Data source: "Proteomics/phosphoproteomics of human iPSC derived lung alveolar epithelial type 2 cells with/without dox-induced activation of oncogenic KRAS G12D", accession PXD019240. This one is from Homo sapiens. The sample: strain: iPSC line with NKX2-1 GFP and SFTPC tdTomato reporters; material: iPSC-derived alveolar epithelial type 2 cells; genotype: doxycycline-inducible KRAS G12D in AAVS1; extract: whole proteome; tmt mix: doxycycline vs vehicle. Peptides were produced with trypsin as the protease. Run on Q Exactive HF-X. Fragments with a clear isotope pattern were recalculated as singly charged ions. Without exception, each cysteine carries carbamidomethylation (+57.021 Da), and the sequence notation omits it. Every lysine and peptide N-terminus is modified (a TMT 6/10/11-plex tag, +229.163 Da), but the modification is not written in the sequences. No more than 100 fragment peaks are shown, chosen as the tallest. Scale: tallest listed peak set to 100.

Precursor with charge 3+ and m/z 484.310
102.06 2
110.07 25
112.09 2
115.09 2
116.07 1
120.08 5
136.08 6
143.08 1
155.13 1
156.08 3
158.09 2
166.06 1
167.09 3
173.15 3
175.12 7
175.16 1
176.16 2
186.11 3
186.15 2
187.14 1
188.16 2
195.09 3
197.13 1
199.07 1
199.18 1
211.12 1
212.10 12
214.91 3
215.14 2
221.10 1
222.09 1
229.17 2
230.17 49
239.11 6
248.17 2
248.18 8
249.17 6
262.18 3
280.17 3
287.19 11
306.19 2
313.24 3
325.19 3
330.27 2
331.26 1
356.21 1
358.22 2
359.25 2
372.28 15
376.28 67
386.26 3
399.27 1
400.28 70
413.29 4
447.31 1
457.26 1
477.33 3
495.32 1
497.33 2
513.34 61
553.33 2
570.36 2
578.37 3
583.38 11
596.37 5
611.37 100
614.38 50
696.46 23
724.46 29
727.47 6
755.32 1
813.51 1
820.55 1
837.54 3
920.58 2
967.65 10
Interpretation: GLPNLITHK
P(correct): 0.99
Modified residues: only the fixed ones; Chemical formula: C61[13C]8H117N15[15N]2O16; Matched intensity: 82%; Protein's organism: Homo sapiens
Fragment matches: {"y_1 +K": 376.28, "y_2 +H": 513.34, "y_3 +T": 614.38, "y_4 +I": 727.47, "b_1 +G": 287.19, "b_2 +L": 400.28, "b_3 +P": 497.33, "b_4 +N": 611.37, "b_5 +L": 724.46, "b_6 +I": 837.54, "y_1-NH3": 359.25, "y_2-H2O": 495.32, "y_3-H2O": 596.37, "b_7-H2O": 920.58, "a_2": 372.28, "a_4": 583.38, "a_5": 696.46, "int. IT-CO": 187.14, "int. IT-H2O": 197.13, "int. TH-CO": 211.12, "int. PN": 212.10, "int. IT": 215.14, "int. TH-H2O": 221.10, "int. TH": 239.11, "int. LPN": 325.19, "immonium H": 110.07, "tag ion": 230.17}